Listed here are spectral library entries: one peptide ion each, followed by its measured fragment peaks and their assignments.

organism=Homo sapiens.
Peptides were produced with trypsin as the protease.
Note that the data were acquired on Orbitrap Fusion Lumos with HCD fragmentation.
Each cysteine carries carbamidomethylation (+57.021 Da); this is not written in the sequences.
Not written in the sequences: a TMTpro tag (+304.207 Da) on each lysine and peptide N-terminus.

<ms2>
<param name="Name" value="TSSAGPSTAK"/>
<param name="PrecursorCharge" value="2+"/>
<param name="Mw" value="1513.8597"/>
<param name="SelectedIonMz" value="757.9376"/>
<Mz>151.082 178.406 178.412 230.170 232.177 233.180 305.214 323.225 378.267 388.288 406.263 451.321 493.295 522.358 552.330 562.315 580.327 623.368 623.406 633.355 646.351 649.420 651.364 703.379 708.386 710.437 735.925 739.931 748.932 805.438 807.491 864.512 874.455 892.469 929.713 935.549 965.519 975.511 993.517 1020.532 1022.581 1036.558 1046.546 1056.069 1064.554 1082.566 1109.612 1210.659 1267.691 1282.694 1285.703 1310.703 1329.723 1335.718 1336.717 1339.725 1341.736 1352.739 1353.733 1354.730 1357.741 1358.744 1359.749 1359.878</Mz>
<RelativeIntensity>3 85 43 28 6 8 12 4 4 3 23 40 10 17 4 4 25 10 12 4 4 4 34 3 33 5 11 6 17 3 46 53 4 11 3 16 3 6 14 4 15 3 5 4 26 6 28 17 3 14 20 4 3 4 10 6 10 25 77 90 56 70 100 4</RelativeIntensity>
<ion>"" "" "" "" "" "" "cleaved tag" "" "a(1)" "" "b(1)" "y(1)" "b(2)" "y(2)" "a(3)" "b(3)-H2O" "b(3)" "a(4)" "y(3)" "b(4)-H2O" "" "" "b(4)" "" "b(5)" "y(4)" "" "" "parent-H2O 2+" "b(6)" "y(5)" "y(6)" "b(7)-H2O" "b(7)" "" "y(7)" "a(8)" "b(8)-H2O" "b(8)" "" "y(8)" "a(9)" "b(9)-H2O" "" "b(9)" "" "y(9)" "" "" "" "" "" "" "" "" "" "" "" "" "" "" "" "" ""</ion>
</ms2>
Estimated probability: 0.99

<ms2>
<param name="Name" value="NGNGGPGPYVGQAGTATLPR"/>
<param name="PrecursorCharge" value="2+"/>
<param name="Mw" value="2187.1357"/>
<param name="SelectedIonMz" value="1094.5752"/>
<Mz>121.674 175.119 178.408 178.414 178.417 230.170 255.145 272.172 305.214 385.255 419.258 476.280 590.321 647.343 687.338 704.364 715.410 786.446 928.860 971.527 1070.596 1077.553 1086.065 1086.564 1089.542 1118.552 1217.630 1218.628 1330.709 1331.714 1403.700 1484.782 1485.787 1542.805 1561.738 1564.241 1598.831 1599.835 1713.872 1769.897 1770.897 1820.634 1957.978</Mz>
<RelativeIntensity>1 2 100 3 3 1 1 4 2 1 3 1 3 2 1 4 1 1 1 5 1 1 5 11 1 2 2 2 2 3 1 3 5 2 1 1 1 3 1 2 3 3 1</RelativeIntensity>
<ion>"" "y(1)" "" "" "" "" "y(2)-NH3" "y(2)" "cleaved tag" "y(3)" "b(1)" "b(2)" "b(3)" "b(4)" "b(5)-NH3" "b(5)" "y(7)" "y(8)" "" "y(10)" "y(11)" "" "parent-NH3 2+" "parent-NH3 2+ iso1" "" "b(9)" "b(10)" "b(10) iso1" "y(13)" "" "" "y(15)" "y(15) iso1" "" "" "" "y(17)" "" "" "y(19)" "y(19) iso1" "" ""</ion>
</ms2>
Estimated probability: 0.99